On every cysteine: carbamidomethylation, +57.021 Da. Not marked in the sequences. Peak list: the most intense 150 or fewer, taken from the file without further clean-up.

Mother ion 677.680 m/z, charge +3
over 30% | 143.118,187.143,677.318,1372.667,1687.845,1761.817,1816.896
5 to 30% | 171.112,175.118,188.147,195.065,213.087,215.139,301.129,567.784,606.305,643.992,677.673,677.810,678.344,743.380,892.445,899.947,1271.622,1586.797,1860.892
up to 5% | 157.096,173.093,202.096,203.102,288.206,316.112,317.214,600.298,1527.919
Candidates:
1) TLETTLTHSSGPASYGRPR (confidence 90%)
Formula: C86H139N27O30; Calculated monoisotopic mass: 2030.0181 Da; Bond coverage: 9 of 18; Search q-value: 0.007; Precursor neutral mass: 2030.018 Da; Cleavage: one end was not made by the enzyme; Stretches of unproven order: S9-P18
Fragment annotation: {"175.118": "y1+", "187.143": "a2+", "188.147": "a2+ 13C", "203.102": "int. TT", "215.139": "b2+", "567.784": "y11++", "606.305": "y17+++", "643.992": "y18+++", "743.380": "y14++", "899.947": "y17-H2O++", "1271.622": "y12+", "1372.667": "y13+", "1586.797": "y15+", "1687.845": "y16+", "1816.896": "y17+"}

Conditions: The sample analysed here came from Arabidopsis thaliana. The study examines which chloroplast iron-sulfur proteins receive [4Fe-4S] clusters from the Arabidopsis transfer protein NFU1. The sample: material: seedlings; time: 14 days; extract: anti-GFP co-immunoprecipitate. Digested with trypsin. Mass spectrometer: Q Exactive. Fragment m/z values are singly charged equivalents where a charge could be assigned, and as recorded otherwise.